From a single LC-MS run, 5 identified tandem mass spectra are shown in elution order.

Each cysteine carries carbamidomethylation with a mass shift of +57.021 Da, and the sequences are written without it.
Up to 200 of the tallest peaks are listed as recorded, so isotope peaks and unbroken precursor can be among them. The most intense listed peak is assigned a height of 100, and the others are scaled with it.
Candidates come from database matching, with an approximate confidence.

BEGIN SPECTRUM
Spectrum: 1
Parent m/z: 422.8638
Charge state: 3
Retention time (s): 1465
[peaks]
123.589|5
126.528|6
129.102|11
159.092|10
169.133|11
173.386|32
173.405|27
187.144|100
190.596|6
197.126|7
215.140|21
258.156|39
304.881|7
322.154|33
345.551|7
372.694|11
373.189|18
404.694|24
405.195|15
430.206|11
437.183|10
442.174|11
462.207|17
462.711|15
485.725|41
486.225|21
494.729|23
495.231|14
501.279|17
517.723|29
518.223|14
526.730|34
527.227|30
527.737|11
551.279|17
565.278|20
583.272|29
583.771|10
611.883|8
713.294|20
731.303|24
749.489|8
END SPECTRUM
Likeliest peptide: TLEDGWKDM[+15.9949]R
Match confidence: confident
Alternative assignments: -
Modifications: oxidation on M9; Monoisotopic mass: 1265.5710 Da; Share of listed intensity explained: 64%; Backbone bonds with an ion: 7 of 9; Protein match: Aspartyl/asparaginyl beta-hydroxylase (FEAC_21390, A0A0D8FS92); Stretches of unproven order: G5-W6, M9-R10
Peak annotations:
159.092  W immonium
187.144  a2
215.140  b2
258.156  y2-CH4SO
322.154  y2
372.694  y6-CH4SO^2
404.694  y6^2
405.195  y6^2 iso1
430.206  y7-CH4SO^2
437.183  y3
462.207  y7^2
462.711  y7^2 iso1
494.729  y8-CH4SO^2
495.231  y8-CH4SO^2 iso1
501.279  y4-CH4SO
517.723  y8-H2O^2
518.223  y8-H2O^2 iso1
526.730  y8^2
527.227  y8^2 iso1
565.278  y4
583.272  y9^2
583.771  y9^2 iso1

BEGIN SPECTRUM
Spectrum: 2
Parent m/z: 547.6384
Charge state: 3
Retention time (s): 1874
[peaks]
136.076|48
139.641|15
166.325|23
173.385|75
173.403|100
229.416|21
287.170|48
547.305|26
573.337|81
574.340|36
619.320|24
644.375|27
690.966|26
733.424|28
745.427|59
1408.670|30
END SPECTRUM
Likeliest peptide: YKVTQLYTAPTSIR
Match confidence: probable
Alternative assignments: -
Modifications: none; Monoisotopic mass: 1639.8934 Da; Share of listed intensity explained: 49%; Backbone bonds with an ion: 4 of 13; Protein match: Acetate--CoA ligase (acsA2, A0A0D8FRT3); Stretches of unproven order: Y1-L6, P10-R14
Peak annotations:
136.076  Y immonium
287.170  y5^2
573.337  y5
574.340  y5 iso1
644.375  y6
733.424  b6
745.427  y7

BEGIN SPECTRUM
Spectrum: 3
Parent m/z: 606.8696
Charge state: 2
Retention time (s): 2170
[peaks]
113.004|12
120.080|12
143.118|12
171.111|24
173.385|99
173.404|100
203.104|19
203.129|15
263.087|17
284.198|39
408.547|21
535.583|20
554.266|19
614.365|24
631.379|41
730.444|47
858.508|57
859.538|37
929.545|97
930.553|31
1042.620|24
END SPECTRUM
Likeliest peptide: GLLAQVQLVGSK
Match confidence: probable
Alternative assignments: -
Modifications: none; Monoisotopic mass: 1211.7238 Da; Share of listed intensity explained: 48%; Backbone bonds with an ion: 5 of 11; Protein match: Uncharacterized protein (FEAC_18150, A0A0D8FT46); Stretches of unproven order: G1-L2, Q7-K12
Peak annotations:
143.118  a2
171.111  b2
284.198  b3
631.379  y6
730.444  y7
858.508  y8
929.545  y9
930.553  y9 iso1
1042.620  y10

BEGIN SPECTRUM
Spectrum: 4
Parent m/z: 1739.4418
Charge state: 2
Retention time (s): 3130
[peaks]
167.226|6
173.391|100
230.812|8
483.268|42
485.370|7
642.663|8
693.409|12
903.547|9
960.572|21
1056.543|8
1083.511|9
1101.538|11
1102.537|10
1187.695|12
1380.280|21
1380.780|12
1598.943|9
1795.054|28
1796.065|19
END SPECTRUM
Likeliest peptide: GDFQIGTPEGVPLGSDIPVNLAINLGPLPLPPGGR
Match confidence: probable
Alternative assignments: -
Modifications: none; Monoisotopic mass: 3476.8668 Da; Share of listed intensity explained: 61%; Backbone bonds with an ion: 9 of 34; Protein match: Uncharacterized protein (FEAC_01460, A0A0D8FYK0); Stretches of unproven order: G1-T7, P8-V11, P12-I17, P18-V19, N20-I23, N24-L25, P27-L28, P29-L30, P31-R35
Peak annotations:
483.268  y5
693.409  y7
903.547  y9
960.572  y10
1083.511  b11-H2O
1101.538  b11
1102.537  b11 iso1
1187.695  y12
1380.280  y28^2
1380.780  y28^2 iso1
1598.943  y16
1795.054  y18
1796.065  y18 iso1

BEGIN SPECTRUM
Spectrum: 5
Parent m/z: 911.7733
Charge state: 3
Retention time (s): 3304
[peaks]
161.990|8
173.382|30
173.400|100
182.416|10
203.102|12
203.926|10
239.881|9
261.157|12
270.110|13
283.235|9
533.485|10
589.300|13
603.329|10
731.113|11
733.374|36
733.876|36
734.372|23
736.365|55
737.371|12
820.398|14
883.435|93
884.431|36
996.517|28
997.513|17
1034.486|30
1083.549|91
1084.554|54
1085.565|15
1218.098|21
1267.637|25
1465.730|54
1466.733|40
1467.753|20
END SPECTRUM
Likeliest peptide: SSDFAQALDVSFPDGISLFFDNVGGK
Match confidence: probable
Alternative assignments: -
Modifications: none; Monoisotopic mass: 2732.2970 Da; Share of listed intensity explained: 70%; Backbone bonds with an ion: 9 of 25; Protein match: Putative NADP-dependent oxidoreductase YfmJ (yfmJ, A0A0D8FYT8); Stretches of unproven order: S1-L8, D9-V10, S11-F12, P13-I16, D21-V23, G24-K26
Peak annotations:
261.157  y3
270.110  internal PDG
589.300  y6
733.374  y14^2
733.876  y14^2 iso1
734.372  y14^2 iso2
736.365  y7
737.371  y7 iso1
820.398  b8
883.435  y8
884.431  y8 iso1
996.517  y9
997.513  y9 iso1
1034.486  b10
1083.549  y10
1084.554  y10 iso1
1085.565  y10 iso2
1465.730  y14
1466.733  y14 iso1

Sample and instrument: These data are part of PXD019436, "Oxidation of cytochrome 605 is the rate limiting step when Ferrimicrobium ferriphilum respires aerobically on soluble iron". The sample was prepared from Ferrimicrobium acidiphilum DSM 19497. The sample: run type: fraction series; strain: DSM 19497; material: cells; fraction: basic reverse phase fraction 03. The protease here was trypsin. Data were collected with HCD fragmentation on Orbitrap Fusion.